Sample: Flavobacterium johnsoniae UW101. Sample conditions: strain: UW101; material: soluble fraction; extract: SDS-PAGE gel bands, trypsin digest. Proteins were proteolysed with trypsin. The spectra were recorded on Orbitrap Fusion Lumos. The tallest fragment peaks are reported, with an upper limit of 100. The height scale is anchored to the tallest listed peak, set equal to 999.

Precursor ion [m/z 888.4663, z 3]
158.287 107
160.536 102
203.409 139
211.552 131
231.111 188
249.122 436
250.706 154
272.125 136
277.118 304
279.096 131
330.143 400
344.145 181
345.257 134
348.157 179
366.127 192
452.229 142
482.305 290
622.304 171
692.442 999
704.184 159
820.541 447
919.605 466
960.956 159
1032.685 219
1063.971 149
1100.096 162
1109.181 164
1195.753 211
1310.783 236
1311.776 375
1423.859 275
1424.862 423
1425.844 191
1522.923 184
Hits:
#1 EFAAESYDLDVLDYLVKPIPLPR 99%
Modified residues: none | Calculated monoisotopic mass: 2662.3894 Da | Precursor mass error: -4.6 ppm | Share of listed intensity explained: 73% | Bonds covered: 11 of 22 | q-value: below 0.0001 | Protein: Two component transcriptional regulator, LytTR family (Fjoh_4564, A5FB58) | Position in protein: 84-106 | Precursor neutral mass: 2662.377 Da | Residues whose order the peaks leave open: E1-F2, A4-D10, P18-I19, P20-R23
Peak labels:
482.31 y4
692.44 y6
820.54 y7
919.61 y8
1032.69 y9
1195.75 y10
1310.78 y11
1423.86 y12
1522.92 y13
277.12 b2
348.16 b3
330.14 b3-18
249.12 a2
272.13 internal AAE
279.10 internal YD
344.15 internal DLD
366.13 internal SYD
1311.78 y11 13C
1424.86 y12 13C